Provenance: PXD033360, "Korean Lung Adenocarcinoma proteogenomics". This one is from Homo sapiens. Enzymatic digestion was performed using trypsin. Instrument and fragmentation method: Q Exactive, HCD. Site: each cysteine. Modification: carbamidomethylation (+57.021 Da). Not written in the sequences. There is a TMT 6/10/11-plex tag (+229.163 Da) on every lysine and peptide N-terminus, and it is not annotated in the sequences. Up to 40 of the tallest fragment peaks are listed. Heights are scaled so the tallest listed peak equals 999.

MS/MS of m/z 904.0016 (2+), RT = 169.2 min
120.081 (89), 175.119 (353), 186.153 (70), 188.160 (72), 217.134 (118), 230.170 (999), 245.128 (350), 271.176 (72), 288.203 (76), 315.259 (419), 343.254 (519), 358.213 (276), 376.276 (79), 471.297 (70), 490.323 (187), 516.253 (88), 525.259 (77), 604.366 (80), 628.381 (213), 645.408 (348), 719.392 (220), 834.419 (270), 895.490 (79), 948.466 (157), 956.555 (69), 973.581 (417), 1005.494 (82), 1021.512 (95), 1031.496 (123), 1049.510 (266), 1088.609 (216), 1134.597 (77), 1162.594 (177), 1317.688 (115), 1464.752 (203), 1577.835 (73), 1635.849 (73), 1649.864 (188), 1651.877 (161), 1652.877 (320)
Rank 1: LFNDDNTIPFIIR
Reliability: very high
Mods: only the fixed ones
Calculated monoisotopic mass: 1805.9879 Da
Mass error: +0.4 ppm
Share of listed intensity explained: 84%
Measured neutral mass: 1805.989 Da
Identified fragments: 175.119 is y1, 288.203 is y2, 645.408 is y5, 973.581 is y8, 1088.609 is y9, 1317.688 is y11, 1464.752 is y12, 343.254 is b1, 490.323 is b2, 604.366 is b3, 719.392 is b4, 834.419 is b5, 948.466 is b6, 1049.510 is b7, 1162.594 is b8, 271.176 is y2-NH3, 628.381 is y5-NH3, 956.555 is y8-NH3, 1031.496 is b7-H2O, 315.259 is a1, 1021.512 is a7, 1134.597 is a8, 895.490 is precursor-NH3++, 217.134 is int(PF-CO), 245.128 is int(PF), 358.213 is int(IPF), 471.297 is int(IPFI), 120.081 is immonium F, 230.170 is cleaved tag